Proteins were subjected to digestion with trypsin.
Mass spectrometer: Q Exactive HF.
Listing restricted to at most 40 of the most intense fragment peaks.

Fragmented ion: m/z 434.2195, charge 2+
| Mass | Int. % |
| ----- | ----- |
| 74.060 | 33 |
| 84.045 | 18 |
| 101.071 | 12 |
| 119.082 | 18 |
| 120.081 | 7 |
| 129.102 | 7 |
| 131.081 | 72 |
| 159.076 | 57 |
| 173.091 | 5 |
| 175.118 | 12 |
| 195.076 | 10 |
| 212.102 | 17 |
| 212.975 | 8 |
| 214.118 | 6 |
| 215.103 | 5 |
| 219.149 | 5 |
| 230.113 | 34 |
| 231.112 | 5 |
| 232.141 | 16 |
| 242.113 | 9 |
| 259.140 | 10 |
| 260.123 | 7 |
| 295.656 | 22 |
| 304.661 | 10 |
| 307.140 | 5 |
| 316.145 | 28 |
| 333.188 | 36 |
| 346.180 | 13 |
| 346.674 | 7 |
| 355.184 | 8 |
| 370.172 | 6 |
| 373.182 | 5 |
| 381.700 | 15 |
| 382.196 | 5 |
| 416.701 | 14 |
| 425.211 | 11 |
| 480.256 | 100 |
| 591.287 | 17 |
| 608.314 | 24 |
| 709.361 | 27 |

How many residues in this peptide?
Peptide length = 8 residues.

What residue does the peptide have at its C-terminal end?
Arginine [R].

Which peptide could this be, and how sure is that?
1) SATQFTGR, probability 99%

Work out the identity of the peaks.
74.060 is Imm-T; 84.045 is Imm-Q-NH3; 101.071 is Imm-Q; 120.081 is Imm-F; 131.081 is a2; 159.076 is b2; 173.091 is AT internal; 175.118 is y1; 212.102 is TQ-H2O internal; 230.113 is TQ internal; 232.141 is y2; 242.113 is b3-H2O; 260.123 is b3; 295.656 is y5-H2O++; 304.661 is y5++; 333.188 is y3; 346.180 is y6-H2O++; 346.674 is y6-NH3++; 355.184 is y6++; 370.172 is b4-H2O; 381.700 is y7-H2O++; 425.211 is precursor-H2O++; 480.256 is y4; 591.287 is y5-NH3; 608.314 is y5; 709.361 is y6

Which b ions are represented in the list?
b2 and b3.

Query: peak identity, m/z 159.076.
It is b2 at m/z 159.076: the first 2 residues (SA), charge 1+.